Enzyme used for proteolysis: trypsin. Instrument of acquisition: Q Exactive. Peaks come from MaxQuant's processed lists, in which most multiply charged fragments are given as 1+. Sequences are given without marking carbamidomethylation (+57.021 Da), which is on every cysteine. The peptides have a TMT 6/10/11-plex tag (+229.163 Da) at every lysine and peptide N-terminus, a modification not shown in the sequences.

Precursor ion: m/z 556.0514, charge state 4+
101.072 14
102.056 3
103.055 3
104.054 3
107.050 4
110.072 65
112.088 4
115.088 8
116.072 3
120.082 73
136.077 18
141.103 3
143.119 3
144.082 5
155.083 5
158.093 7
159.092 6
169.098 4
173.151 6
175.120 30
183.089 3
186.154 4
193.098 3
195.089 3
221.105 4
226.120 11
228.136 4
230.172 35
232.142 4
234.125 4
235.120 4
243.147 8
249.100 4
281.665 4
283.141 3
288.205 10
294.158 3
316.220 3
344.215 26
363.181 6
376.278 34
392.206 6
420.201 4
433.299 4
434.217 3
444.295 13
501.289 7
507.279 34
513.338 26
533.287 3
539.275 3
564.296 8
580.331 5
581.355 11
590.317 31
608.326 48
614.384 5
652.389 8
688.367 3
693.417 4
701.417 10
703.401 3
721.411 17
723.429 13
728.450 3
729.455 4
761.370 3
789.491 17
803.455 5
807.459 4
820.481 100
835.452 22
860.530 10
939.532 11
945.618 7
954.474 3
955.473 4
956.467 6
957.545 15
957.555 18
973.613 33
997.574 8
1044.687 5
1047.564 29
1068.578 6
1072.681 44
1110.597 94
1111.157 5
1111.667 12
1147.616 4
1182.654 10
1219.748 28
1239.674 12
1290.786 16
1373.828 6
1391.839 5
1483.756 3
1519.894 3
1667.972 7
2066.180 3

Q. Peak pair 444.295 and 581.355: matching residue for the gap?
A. The gap equals 137.060 and corresponds to histidine (H), which has a residue mass of 137.059.

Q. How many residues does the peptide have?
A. 18 residues.

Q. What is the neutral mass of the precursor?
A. 2220.176 Da, where the mass equals 4 times (m/z − 1.00728).

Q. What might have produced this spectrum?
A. NYTLNFGPQHPAAHGVLR
Conf.: very high, 99%

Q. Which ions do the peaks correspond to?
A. 175.12 = y1, 288.21 = y2, 444.30 = y4, 581.36 = y5, 652.39 = y6, 723.43 = y7, 820.48 = y8, 957.55 = y9, 1182.65 = y11, 1239.67 = y12, 344.22 = b1, 507.28 = b2, 608.33 = b3, 721.41 = b4, 835.45 = b5, 158.09 = y1-NH3, 803.46 = y8-NH3, 1068.58 = y10-NH3, 1483.76 = y14-NH3, 590.32 = b3-H2O, 703.40 = b4-H2O, 316.22 = a1, 580.33 = a3, 693.42 = a4, 807.46 = a5, 141.10 = int. PA-CO, 155.08 = int. GP, 169.10 = int. PA, 195.09 = int. HG, 226.12 = int. PQ, 228.14 = int. LN, 235.12 = int. HP, 283.14 = int. GPQ, 294.16 = int. HGV, 363.18 = int. PQH, 420.20 = int. GPQH, 434.22 = int. QHPA, 533.29 = int. PAAHGV, 101.07 = imm Q, 110.07 = imm H, 112.09 = imm R-NH3, 120.08 = imm F, 136.08 = imm Y, 230.17 = tag ion

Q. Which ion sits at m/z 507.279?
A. What appears at m/z 507.279 is b2, namely the first 2 residues (NY), charge 1+.

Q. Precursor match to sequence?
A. The calculated m/z equals 556.0512; accordingly, the error equals +0.4 ppm.

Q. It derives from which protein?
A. NADH-quinone oxidoreductase subunit D (nuoD, Q0KCS7), residues 6 to 23.